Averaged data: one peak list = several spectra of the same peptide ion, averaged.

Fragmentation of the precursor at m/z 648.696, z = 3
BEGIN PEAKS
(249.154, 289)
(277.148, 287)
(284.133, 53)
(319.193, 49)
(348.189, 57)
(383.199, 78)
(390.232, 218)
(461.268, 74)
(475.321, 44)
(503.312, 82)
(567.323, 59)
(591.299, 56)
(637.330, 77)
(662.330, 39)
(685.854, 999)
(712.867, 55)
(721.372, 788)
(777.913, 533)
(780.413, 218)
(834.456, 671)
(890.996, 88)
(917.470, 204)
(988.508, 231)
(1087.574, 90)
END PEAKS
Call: YLLLAPWVAHGGYLAATK
Reliability: 99%
Could also be: none close
Mods: none
Theoretical neutral mass: 1943.0669 Da
Intensity explained: 97%
Bonds covered: 13 of 17
Labelled peaks: 319.193 -> y3 | 780.413 -> y8 | 917.470 -> y9 | 988.508 -> y10 | 1087.574 -> y11 | 637.330 -> y12 2+ | 685.854 -> y13 2+ | 834.456 -> y16 2+ | 890.996 -> y17 2+ | 277.148 -> b2 | 390.232 -> b3 | 503.312 -> b4 | 721.372 -> b13 2+ | 777.913 -> b14 2+ | 712.867 -> y14-NH3 2+ | 249.154 -> a2 | 475.321 -> a4 | 284.133 -> PW internal | 348.189 -> YLA internal | 383.199 -> PWV internal | 591.299 -> PWVAH internal

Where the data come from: Sample species: Zea mays. The experiment used CID for fragmentation.